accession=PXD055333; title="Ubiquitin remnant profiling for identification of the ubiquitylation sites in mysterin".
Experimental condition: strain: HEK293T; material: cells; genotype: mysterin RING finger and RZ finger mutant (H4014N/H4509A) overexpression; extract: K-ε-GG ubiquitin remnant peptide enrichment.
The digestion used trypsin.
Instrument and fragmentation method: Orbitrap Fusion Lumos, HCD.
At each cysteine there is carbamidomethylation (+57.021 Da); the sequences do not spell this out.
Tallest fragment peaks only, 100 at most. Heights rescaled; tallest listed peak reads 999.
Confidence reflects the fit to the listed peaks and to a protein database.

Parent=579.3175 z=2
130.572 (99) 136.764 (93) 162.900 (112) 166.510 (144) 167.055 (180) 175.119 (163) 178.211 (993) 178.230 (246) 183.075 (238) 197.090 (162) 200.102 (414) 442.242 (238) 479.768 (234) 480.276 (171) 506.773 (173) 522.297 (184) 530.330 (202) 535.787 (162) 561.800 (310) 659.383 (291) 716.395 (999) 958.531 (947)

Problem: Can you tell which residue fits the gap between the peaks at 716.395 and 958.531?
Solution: The residue matching the gap of 242.136 is lysine (K) with a diglycine remnant of ubiquitin, residue mass 242.138.

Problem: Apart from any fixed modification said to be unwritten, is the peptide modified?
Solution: Modified: yes (a diglycine remnant of ubiquitin on K3).

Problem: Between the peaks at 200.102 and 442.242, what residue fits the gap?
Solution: Gap 242.140: lysine (K) with a diglycine remnant of ubiquitin, residue mass 242.138.

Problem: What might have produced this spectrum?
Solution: AQK(gg)GELLER, 99%

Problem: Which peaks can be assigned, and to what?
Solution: y6 at 716.40, y7 at 958.53, b2 at 200.10, b2-NH3 at 183.08, b3 at 442.24, y7++ at 479.77, y4 at 530.33, y1 at 175.12

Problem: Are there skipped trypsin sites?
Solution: Missed sites: 0.